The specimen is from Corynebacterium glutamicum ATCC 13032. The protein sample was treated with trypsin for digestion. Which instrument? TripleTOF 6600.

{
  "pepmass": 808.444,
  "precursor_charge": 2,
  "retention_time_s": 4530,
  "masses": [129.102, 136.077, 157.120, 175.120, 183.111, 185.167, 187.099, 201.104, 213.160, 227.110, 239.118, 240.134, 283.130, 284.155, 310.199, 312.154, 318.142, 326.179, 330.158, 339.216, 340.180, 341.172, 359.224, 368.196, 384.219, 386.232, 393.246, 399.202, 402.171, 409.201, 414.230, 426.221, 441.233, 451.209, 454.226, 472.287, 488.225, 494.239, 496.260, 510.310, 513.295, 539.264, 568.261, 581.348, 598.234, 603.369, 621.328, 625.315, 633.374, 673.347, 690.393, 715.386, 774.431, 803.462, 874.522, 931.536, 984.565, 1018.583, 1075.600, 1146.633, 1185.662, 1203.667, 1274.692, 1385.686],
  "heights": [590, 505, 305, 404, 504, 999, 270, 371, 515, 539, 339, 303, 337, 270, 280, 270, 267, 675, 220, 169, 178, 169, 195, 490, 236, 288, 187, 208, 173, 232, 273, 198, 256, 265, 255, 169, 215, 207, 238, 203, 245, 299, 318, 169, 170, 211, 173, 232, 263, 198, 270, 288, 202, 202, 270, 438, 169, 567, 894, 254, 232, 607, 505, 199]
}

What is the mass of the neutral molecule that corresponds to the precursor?
(m/z − 1.00728) × 2 = 1614.873 Da.

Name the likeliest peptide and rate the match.
  VLEAGAGSGALSMALLR - 0.99

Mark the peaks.
y1 (175.120), y5 (603.369), y6 (690.393), y8 (874.522), y9 (931.536), y10 (1018.583), y11 (1075.600), y12 (1146.633), y13 (1203.667), y14 (1274.692), b2 (213.160), y13-H2O (1185.662), a2 (185.167)

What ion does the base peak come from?
It is a2 at m/z 185.167: the first 2 residues (VL), charge 1+, minus CO.

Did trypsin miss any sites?
None.

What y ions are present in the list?
y1, y5, y6, y8, y9, y10, y11, y12, y13 and y14.

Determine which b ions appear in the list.
b2.